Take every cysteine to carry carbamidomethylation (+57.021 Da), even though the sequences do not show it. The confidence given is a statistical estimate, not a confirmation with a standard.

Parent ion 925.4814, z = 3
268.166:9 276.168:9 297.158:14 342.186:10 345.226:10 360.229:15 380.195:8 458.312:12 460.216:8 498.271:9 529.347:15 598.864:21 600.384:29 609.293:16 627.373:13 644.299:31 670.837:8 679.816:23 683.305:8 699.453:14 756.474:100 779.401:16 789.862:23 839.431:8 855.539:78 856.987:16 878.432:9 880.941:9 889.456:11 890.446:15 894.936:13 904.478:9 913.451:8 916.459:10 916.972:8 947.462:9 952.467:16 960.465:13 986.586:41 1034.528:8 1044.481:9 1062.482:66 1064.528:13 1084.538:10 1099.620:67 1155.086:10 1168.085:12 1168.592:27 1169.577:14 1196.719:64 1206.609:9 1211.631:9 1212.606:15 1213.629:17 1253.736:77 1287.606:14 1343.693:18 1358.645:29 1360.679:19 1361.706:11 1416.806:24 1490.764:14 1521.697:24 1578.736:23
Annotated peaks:
268.166: internal-GPL
297.158: internal-PGAA
342.186: internal-PLM
345.226: y3
380.195: b3
458.312: y4
460.216: internal-PGAAY
529.347: y5
598.864: y12 2+
600.384: y6
627.373: y13 2+
644.299: b13 2+
679.816: b14 2+
699.453: y7
756.474: y8
789.862: b16 2+
855.539: y9
856.987: y18 2+
890.446: b8
894.936: b18 2+
947.462: b9
960.465: b19 2+
986.586: y10
1044.481: b10-H2O
1062.482: b10
1196.719: y12
1206.609: b25-H2O 2+
1253.736: y13
1287.606: b13
1358.645: b14
1416.806: y14
1521.697: b15
1578.736: b16
Assignment: LEHPAENVGDPGAAYGPLMVGVAALGLR, secure
Modifications: none; Chemical formula: C123H196N34O37S; Monoisotopic mass: 2773.4221 Da; Protein's organism: Myxococcus xanthus

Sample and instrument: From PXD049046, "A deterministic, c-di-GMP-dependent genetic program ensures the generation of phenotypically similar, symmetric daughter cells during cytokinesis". Sampled organism(s): Myxococcus xanthus. The sample: material: cells; treatment: biotin 100 µM and cephalexin 35 µg/ml; time: 4 h; medium: 1% CTT liquid medium; extract: streptavidin enrichment of biotinylated proteins, on-bead tryptic digest. Digestion protease: trypsin. Instrument = Orbitrap Exploris 480; fragmentation = HCD.